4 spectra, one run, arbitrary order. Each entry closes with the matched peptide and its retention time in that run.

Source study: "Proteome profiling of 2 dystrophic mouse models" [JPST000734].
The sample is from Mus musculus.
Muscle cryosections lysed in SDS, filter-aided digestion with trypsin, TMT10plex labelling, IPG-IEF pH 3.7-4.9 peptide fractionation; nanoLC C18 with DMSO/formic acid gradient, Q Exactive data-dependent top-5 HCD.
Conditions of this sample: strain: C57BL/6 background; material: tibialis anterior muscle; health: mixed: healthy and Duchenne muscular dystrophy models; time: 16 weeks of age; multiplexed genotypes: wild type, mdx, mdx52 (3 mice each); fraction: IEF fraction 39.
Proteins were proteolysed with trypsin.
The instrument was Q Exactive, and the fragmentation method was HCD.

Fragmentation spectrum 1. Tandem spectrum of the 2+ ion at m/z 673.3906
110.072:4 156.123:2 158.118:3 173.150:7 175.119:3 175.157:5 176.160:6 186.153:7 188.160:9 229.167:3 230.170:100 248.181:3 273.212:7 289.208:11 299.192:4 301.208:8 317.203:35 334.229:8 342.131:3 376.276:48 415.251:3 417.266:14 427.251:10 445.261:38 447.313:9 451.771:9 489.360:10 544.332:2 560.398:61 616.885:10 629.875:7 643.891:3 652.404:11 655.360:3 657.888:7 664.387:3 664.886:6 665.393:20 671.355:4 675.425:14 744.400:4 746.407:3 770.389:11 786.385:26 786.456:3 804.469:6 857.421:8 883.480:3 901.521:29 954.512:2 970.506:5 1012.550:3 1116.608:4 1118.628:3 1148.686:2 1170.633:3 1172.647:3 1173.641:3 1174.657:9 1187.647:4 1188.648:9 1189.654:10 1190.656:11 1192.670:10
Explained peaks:
mz,ion
230.170,cleaved tag
289.208,a1
317.203,b1
342.131,int(PED)
376.276,y1
417.266,a2
427.251,b2-H2O
445.261,b2
489.360,y2
560.398,y3
664.387,precursor-H2O^2
671.355,b4
675.425,y4
786.385,b5
786.456,y5-H2O
804.469,y5
857.421,b6
901.521,y6
970.506,b7
1012.550,y7-NH3
Candidate peptides:
#1 (tmt)-SQPEDALK(tmt) (confidence 0.99)
Retention time: 30.7 min

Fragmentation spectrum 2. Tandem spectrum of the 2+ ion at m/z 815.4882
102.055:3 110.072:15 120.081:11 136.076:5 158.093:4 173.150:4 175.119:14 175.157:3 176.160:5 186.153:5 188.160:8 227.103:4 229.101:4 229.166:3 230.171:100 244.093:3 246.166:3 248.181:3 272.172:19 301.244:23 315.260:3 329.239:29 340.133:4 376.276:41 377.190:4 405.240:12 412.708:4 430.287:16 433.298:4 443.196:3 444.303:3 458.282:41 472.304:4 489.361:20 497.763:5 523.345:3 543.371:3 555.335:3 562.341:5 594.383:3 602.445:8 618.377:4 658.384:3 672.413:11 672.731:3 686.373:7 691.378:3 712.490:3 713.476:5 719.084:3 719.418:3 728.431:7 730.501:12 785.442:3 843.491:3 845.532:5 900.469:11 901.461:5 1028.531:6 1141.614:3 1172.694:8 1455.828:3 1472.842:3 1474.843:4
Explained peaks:
mz,ion
102.055,imm E
227.103,int(EP)
229.101,int(PM)
230.171,cleaved tag
244.093,int(DQ)
301.244,a1
329.239,b1
376.276,y1
430.287,a2
443.196,int(PMVD)
458.282,b2
489.361,y2
555.335,b3
602.445,y3
658.384,a4
686.373,b4
712.490,y4-H2O
713.476,y4-NH3
730.501,y4
785.442,b5
845.532,y5
900.469,b6
1028.531,b7
1141.614,b8
1172.694,y8
Candidate peptides:
#1 (tmt)-VEPMVDQLLK(tmt) (confidence 0.99)
Retention time: 55.2 min

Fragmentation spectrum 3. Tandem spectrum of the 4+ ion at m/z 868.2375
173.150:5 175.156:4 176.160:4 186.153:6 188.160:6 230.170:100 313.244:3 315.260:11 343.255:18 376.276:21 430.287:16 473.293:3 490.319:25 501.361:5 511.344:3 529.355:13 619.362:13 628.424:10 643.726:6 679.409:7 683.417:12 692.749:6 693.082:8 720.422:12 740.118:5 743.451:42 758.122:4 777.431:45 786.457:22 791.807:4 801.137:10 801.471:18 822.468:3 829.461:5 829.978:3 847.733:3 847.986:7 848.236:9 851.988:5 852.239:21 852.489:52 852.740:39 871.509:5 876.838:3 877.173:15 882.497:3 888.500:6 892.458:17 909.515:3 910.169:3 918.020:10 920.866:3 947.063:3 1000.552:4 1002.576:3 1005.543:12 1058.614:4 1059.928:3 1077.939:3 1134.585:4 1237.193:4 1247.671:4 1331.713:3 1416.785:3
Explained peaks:
mz,ion
230.170,cleaved tag
315.260,a1
343.255,b1
376.276,y1
430.287,b2
473.293,y2-NH3
490.319,y2
501.361,a3
511.344,b3-H2O
529.355,b3
619.362,y3
628.424,b4
643.726,b11^3
679.409,b8^2
692.749,b12^3
693.082,b12^3 13C
743.451,b5
777.431,y5
786.457,b10^2
822.468,b15^3
852.239,precursor-CH4SO^4
852.489,precursor-CH4SO^4 13C
852.740,precursor-CH4SO^4 13C2
871.509,b6
892.458,y6
1000.552,b7
1005.543,y7
1134.585,y8
1247.671,y9
Candidate peptides:
#1 (tmt)-LSVVDQEK(tmt)VDK(tmt)FM(ox)IELDGTENK(tmt) (confidence 0.99)
Retention time: 52.4 min

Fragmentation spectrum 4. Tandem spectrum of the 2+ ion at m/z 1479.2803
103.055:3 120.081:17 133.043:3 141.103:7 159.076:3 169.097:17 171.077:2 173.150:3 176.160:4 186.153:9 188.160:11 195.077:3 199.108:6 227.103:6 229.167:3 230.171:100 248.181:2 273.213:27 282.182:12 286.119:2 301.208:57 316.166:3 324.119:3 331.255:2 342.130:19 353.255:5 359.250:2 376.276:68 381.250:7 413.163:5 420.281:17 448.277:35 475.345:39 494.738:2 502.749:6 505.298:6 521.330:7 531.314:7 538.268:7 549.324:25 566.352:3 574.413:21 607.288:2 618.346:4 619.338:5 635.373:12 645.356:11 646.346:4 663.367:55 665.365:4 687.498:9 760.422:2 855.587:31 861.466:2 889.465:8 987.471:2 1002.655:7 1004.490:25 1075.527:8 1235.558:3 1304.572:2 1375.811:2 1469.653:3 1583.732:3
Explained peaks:
mz,ion
120.081,imm F
133.043,imm C(cam)
141.103,int(PA-CO)
159.076,int(SA)
169.097,int(PA)
199.108,int(PE-CO)
227.103,int(PE)
230.171,cleaved tag
273.213,a1
282.182,int(PAL)
301.208,b1
316.166,int(FPA)
324.119,int(PED-H2O)
342.130,int(PED)
359.250,y1-NH3
376.276,y1
381.250,int(PALV)
420.281,a2
448.277,b2
475.345,y2
521.330,a3
531.314,b3-H2O
549.324,b3
574.413,y3
635.373,a4
645.356,b4-H2O
646.346,b4-NH3
663.367,b4
687.498,y4
760.422,b5
855.587,y6
861.466,a6
889.465,b6
987.471,b7-NH3
1002.655,y7
1004.490,b7
1075.527,b8
1235.558,b9
1304.572,b10-H2O
1375.811,y11
1469.653,b11
Candidate peptides:
#1 (tmt)-AFTNPEDAC(cam)SFITSANFPALVVK(tmt) (confidence 0.99)
Retention time: 59.8 min